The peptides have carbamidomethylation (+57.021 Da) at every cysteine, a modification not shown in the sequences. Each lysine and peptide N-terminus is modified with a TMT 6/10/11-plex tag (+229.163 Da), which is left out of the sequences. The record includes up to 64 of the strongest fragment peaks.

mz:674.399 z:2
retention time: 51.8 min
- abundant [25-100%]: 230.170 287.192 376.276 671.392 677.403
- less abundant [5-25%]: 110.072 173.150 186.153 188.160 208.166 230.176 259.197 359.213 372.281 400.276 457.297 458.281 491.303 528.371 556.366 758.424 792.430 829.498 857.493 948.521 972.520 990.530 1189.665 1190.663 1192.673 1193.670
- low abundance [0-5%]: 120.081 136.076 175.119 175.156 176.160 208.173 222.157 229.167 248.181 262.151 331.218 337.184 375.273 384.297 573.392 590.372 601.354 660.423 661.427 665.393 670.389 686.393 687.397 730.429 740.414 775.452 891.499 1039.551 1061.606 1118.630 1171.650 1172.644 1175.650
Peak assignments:
ion	m/z
tag ion	230.170
a1	259.197
b1	287.192
a2	372.281
y1	376.276
b2	400.276
b3	457.297
y2	491.303
a4	528.371
b4	556.366
y3	590.372
parent-H2O^2	665.393
b5	671.392
y4	677.403
a6	730.429
b6-H2O	740.414
b6	758.424
y5	792.430
a7	829.498
b7	857.493
y6	891.499
y7	948.521
b8	972.520
y8	1061.606
Sequences that fit: {"GLGVDSVDK": 0.99}
Molecular formula: C53[13C]8H104N12[15N]2O19; Monoisotopic mass: 1346.7811 Da; Bond coverage: 8 of 8; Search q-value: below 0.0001; Source protein: Cytoplasmic 60S subunit biogenesis factor ZNF622 (ZNF622, Q969S3); Measured neutral mass: 1346.783 Da; Order taken from the database: none

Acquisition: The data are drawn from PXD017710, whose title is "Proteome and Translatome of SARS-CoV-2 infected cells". Sample source (organism): Homo sapiens. Conditions of this sample: run type: fraction series; material: cells; fraction: 3. Peptides were produced with trypsin as the protease. Recorded with HCD fragmentation (instrument: Q Exactive HF).